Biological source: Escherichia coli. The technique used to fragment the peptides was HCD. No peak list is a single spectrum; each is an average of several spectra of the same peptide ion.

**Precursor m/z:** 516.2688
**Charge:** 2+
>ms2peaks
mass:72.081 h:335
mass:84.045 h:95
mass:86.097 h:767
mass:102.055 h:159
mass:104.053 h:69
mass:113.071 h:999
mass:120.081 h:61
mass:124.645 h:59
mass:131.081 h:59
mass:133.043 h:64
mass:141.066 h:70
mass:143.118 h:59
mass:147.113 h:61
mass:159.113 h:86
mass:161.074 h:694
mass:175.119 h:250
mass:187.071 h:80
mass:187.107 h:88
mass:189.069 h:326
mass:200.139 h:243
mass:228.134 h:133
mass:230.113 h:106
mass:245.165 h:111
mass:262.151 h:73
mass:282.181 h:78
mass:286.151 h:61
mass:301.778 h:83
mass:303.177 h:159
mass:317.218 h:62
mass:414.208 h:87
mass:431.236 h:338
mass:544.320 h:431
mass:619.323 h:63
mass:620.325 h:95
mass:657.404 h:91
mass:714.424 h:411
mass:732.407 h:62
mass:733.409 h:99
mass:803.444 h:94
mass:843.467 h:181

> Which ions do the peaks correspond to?
175.12 y1, 303.18 y2, 431.24 y3, 544.32 y4, 657.40 y5, 714.42 y6, 843.47 y7, 189.07 b2, 286.15 y2-NH3, 414.21 y3-NH3, 161.07 a2, 187.07 internal EG, 84.05 imm(E-H2O), 86.10 imm(L/I), 102.06 imm(E), 104.05 imm(M)

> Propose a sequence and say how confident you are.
{"GMEGLLQQR": 0.99}

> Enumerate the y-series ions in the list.
y1, y2, y3, y4, y5, y6 and y7.

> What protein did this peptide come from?
Glycogen synthase (glgA, P0A6U8), residues 227 to 235.